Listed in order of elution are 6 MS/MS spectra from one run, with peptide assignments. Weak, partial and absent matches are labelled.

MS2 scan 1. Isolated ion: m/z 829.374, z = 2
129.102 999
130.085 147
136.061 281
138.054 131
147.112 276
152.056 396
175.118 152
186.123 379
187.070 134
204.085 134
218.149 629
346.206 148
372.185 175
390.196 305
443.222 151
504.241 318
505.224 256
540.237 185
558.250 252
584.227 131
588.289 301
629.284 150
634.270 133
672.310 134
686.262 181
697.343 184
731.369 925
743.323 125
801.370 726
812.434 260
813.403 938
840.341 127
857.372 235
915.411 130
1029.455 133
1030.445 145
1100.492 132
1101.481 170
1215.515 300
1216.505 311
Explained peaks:
m/z 129.102: y1-H2O
m/z 130.085: y1-NH3
m/z 147.112: y1
m/z 186.123: internal GK
m/z 187.070: b2
m/z 218.149: y2
m/z 372.185: y4-H2O
m/z 390.196: y4
m/z 443.222: b5
m/z 504.241: y5
m/z 540.237: b6-H2O
m/z 558.250: b6
m/z 584.227: internal PAENGD
m/z 629.284: b7
m/z 672.310: y13^2
m/z 743.323: b8
m/z 801.370: y8
m/z 840.341: b9-NH3
m/z 857.372: b9
m/z 915.411: y9
m/z 1029.455: y10
m/z 1100.492: y11
m/z 1215.515: y12
Sequences that fit:
1. ADAGKDANNPAENGDAK	very high
Order not shown by the fragments: A1-D2, A3-G4, P10-E12, G14-D15

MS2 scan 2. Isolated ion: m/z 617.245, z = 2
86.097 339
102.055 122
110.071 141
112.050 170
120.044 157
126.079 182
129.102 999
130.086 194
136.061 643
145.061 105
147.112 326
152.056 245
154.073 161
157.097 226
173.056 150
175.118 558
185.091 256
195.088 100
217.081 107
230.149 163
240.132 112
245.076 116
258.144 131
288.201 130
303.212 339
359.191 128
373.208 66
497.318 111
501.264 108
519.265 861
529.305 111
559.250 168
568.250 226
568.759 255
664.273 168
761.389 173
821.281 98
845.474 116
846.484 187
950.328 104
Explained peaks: none
Sequences that fit: unassigned

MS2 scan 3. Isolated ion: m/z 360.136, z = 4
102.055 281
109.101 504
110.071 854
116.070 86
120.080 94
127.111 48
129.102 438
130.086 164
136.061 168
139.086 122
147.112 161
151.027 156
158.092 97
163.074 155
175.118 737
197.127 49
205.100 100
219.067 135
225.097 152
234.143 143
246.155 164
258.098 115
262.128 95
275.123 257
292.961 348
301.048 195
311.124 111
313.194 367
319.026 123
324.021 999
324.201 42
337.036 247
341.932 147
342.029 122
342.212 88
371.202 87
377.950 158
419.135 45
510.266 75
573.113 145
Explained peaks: none
Sequences that fit: no reliable match

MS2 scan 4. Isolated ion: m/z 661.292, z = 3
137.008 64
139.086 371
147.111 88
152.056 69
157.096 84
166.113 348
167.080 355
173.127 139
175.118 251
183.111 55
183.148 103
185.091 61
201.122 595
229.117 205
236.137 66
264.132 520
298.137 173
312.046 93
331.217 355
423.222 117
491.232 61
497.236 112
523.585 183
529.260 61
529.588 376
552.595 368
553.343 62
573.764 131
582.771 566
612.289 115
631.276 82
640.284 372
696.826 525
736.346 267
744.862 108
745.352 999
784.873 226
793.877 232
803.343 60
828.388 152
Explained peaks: none
Sequences that fit: unidentified

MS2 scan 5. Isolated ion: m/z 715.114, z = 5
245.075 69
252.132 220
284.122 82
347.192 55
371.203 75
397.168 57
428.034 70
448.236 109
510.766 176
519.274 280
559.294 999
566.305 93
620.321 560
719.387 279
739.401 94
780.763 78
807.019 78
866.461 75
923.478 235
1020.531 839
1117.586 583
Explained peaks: none
Sequences that fit: no peptide assigned

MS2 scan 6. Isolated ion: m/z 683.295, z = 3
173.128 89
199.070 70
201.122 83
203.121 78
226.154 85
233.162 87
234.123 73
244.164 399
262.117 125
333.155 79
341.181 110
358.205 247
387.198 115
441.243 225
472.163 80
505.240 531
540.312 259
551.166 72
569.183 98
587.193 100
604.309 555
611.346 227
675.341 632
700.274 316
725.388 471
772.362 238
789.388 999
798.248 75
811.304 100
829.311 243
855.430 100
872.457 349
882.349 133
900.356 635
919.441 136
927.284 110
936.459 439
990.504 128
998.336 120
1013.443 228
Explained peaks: none
Sequences that fit: no confident match

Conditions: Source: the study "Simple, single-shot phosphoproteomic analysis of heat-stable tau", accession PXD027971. The study's record names Macaca mulatta and Rattus norvegicus. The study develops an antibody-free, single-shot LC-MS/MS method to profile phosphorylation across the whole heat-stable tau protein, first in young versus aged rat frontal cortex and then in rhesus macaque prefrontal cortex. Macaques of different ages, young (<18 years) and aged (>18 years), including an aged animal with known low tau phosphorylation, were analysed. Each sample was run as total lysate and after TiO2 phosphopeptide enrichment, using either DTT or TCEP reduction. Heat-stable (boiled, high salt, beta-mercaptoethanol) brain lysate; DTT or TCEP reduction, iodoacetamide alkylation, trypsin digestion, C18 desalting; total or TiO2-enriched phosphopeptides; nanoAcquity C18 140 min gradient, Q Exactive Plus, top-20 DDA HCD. Proteolysis was carried out with trypsin.